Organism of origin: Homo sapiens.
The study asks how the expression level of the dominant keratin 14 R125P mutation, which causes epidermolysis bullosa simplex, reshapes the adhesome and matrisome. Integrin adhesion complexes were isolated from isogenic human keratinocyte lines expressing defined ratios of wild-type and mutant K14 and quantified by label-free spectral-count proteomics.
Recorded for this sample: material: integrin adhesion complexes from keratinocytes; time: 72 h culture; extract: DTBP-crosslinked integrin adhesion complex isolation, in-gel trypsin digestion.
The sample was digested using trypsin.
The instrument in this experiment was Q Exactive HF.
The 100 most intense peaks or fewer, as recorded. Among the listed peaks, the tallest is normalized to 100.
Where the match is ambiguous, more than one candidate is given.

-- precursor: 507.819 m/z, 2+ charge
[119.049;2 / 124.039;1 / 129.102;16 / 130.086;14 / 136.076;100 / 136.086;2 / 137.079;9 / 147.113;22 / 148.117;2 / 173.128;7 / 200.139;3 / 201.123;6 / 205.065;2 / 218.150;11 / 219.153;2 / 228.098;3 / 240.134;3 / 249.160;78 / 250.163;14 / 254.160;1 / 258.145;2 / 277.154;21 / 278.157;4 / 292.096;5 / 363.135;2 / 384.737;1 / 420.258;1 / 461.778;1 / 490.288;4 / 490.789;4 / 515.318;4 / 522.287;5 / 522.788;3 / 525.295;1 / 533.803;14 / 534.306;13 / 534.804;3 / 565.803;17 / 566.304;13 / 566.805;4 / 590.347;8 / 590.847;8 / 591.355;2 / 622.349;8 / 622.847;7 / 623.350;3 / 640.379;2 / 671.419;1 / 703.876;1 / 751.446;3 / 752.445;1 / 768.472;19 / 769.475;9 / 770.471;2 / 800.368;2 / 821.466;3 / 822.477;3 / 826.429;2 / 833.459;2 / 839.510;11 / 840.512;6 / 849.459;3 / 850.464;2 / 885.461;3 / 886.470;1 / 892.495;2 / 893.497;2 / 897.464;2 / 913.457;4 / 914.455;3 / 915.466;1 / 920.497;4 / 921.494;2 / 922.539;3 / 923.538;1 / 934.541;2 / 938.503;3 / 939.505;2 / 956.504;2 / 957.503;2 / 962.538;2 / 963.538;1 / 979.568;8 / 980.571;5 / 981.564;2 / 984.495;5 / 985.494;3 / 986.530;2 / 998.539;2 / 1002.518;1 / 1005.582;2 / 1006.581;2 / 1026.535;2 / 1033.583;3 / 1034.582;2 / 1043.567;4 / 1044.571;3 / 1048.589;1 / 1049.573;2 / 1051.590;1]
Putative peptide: no confident match